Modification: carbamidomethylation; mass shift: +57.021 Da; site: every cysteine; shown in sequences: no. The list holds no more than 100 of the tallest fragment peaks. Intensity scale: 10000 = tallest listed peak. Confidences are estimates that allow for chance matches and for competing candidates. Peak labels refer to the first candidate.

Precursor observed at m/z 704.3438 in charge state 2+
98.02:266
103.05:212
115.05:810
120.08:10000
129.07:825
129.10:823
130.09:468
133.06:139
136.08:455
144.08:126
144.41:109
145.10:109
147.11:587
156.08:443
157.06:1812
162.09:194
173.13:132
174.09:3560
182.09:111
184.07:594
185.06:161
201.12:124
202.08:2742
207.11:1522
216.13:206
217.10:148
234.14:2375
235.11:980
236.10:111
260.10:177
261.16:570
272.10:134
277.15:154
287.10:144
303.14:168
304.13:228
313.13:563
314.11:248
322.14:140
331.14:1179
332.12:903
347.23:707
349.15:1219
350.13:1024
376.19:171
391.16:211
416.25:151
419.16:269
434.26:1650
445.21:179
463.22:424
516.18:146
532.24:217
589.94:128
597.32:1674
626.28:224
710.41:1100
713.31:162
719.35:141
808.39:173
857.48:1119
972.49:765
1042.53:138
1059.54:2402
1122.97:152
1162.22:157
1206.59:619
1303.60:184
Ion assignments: 147.11 (y1 +K) | 234.14 (y2 +S) | 347.23 (y3 +I) | 434.26 (y4 +S) | 597.32 (y5 +Y) | 710.41 (y6 +L) | 857.48 (y7 +F) | 1059.54 (y9 +SD) | 202.08 (b2 +NS) | 349.15 (b3 +F) | 129.10 (y1-H2O) | 130.09 (y1-NH3) | 216.13 (y2-H2O) | 416.25 (y4-H2O) | 184.07 (b2-H2O) | 185.06 (b2-NH3) | 331.14 (b3-H2O) | 332.12 (b3-NH3) | 419.16 (b4-NH3) | 174.09 (a2) | 173.13 (internal SI-CO) | 201.12 (internal SI) | 207.11 (internal SF-CO) | 217.10 (internal SF-H2O) | 235.11 (internal SF) | 261.16 (internal FL) | 277.15 (internal LY) | 304.13 (internal SFS-H2O) | 322.14 (internal SFS) | 350.13 (internal FSD) | 376.19 (internal DFL) | 463.22 (internal SDFL) | 120.08 (F immonium) | 136.08 (Y immonium)
Hits:
1. NSFSDFLYSISK (99%)
Mods: none
Theoretical neutral mass: 1406.6718 Da
Error: +0.9 ppm
Cleavages seen: 9 of 11
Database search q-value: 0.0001
Residues the ladder does not order: N1-S2, S4-D5

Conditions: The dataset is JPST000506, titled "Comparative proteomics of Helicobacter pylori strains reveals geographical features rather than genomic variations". Sample details: organism: Helicobacter pylori. The proteins underwent trypsin digestion.